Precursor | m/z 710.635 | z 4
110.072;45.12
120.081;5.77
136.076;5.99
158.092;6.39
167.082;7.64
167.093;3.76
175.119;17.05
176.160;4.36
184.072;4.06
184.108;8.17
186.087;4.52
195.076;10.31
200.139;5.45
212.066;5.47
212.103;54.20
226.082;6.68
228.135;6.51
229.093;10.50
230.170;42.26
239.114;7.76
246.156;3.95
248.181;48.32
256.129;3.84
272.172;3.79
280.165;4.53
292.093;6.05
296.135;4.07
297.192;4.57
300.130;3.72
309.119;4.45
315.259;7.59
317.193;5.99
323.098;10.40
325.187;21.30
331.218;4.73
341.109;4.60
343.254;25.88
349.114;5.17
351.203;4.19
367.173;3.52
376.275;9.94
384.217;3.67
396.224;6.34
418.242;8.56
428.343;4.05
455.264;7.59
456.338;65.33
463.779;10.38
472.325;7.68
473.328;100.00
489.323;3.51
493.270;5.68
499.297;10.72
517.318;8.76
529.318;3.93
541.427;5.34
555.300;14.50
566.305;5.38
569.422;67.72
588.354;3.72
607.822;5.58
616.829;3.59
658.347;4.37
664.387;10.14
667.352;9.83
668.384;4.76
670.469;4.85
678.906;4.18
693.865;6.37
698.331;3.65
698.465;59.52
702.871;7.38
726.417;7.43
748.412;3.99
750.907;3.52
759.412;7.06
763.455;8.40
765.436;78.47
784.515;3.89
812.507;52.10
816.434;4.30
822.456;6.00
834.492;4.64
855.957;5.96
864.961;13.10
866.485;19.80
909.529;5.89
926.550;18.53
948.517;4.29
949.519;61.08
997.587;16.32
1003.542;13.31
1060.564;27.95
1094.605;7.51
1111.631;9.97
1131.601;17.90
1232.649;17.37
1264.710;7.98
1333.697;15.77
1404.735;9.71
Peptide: [+229.1629]-LLLENNANPNLATTAGHTPLHTAAR
Confidence in the match: 99%
Modified residues: a TMT 6/10/11-plex tag on the N-terminus; Bond coverage: 24 of 24; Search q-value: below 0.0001; Source protein: Ankyrin-1 (ANK1, A0A3Q2H0W2); Precursor neutral mass: 2838.511 Da; Residues whose order the peaks leave open: none
Ions assigned:
110.072 → immonium H
158.092 → y1-NH3
175.119 → y1
184.108 → internal NP-CO
186.087 → internal NA
200.139 → internal NL-CO
212.103 → internal NP
228.135 → internal NL
229.093 → internal NN
230.170 → cleaved tag
239.114 → internal HT
246.156 → y2
296.135 → internal GHT
300.130 → internal NNA
315.259 → a1
317.193 → y3
325.187 → internal PNL
343.254 → b1
367.173 → internal TAGH
396.224 → internal PNLA
418.242 → y4
428.343 → a2
456.338 → b2
493.270 → y9-H2O^2
541.427 → a3
555.300 → y5
566.305 → y11^2
569.422 → b3
607.822 → y12-H2O^2
616.829 → y12^2
658.347 → y13-H2O^2
667.352 → y13^2
668.384 → y6
670.469 → a4
693.865 → y14-H2O^2
698.465 → b4
702.871 → y14^2
748.412 → y7-NH3
759.412 → y15^2
765.436 → y7
784.515 → a5
812.507 → b5
816.434 → y16^2
855.957 → y17-H2O^2
864.961 → y17^2
866.485 → y8
909.529 → b6-NH3
926.550 → b6
997.587 → b7
1003.542 → y9
1060.564 → y10
1094.605 → b8-NH3
1111.631 → b8
1131.601 → y11
1232.649 → y12
1333.697 → y13
1404.735 → y14
Probably mixed in: [+229.1629]-TSVFVADPK[+229.1629] (2+, m/z 711.42): y1 376.275, y2 473.328, b3 517.318, y3 588.354, b4 664.387, b5 763.455, b6 834.492, b7 949.519

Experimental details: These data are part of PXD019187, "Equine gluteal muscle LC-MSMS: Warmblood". Species: Equus caballus. Experimental condition: strain: Warmblood; material: gluteus medius muscle; mixed groups: myofibrillar myopathy and control horses in one TMT10 set; extract: RIPA buffer protein extract, tryptic peptides. Protease: trypsin. The spectra were recorded on Q Exactive HF.